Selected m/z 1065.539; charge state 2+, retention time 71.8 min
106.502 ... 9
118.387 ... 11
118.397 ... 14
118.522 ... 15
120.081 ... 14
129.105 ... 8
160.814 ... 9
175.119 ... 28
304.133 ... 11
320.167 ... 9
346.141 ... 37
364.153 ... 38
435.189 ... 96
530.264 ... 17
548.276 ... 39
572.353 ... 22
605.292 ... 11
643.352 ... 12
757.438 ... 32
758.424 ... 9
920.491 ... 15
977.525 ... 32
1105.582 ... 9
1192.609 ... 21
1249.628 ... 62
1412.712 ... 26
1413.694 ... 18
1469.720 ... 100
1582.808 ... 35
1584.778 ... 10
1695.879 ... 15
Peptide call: DTFALIGYGSQGYGQGLNLR (99%)
Molecular formula: C95H144N26O30; Calculated mass: 2129.0542 Da; Cleavages seen: 13 of 19; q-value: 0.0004; Protein match: Ketol-acid reductoisomerase, mitochondrial (ILV5, P06168); Residues: 78-97; Taxon: Saccharomyces cerevisiae; Specificity: one end was not made by the enzyme; Stretches of unproven order: D1-F3, G14-Q15, G16-L19
Interpreted peaks: y1+ (175.119); y5+ (572.353); y7+ (757.438); y8+ (920.491); y9+ (977.525); y10+ (1105.582); y11+ (1192.609); y12+ (1249.628); y13+ (1412.712); y14+ (1469.720); y15+ (1582.808); y16+ (1695.879); b3+ (364.153); b4+ (435.189); b5+ (548.276); b3-H2O+ (346.141); b5-H2O+ (530.264); b6-H2O+ (643.352); imm(F) (120.081)

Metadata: Material from Saccharomyces cerevisiae was analysed. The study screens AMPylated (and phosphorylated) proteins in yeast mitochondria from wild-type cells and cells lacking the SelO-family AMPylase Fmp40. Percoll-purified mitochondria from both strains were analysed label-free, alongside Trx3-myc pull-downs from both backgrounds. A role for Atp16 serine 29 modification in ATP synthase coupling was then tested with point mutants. The peptides come from proteins digested with trypsin. Which fragmentation method? HCD.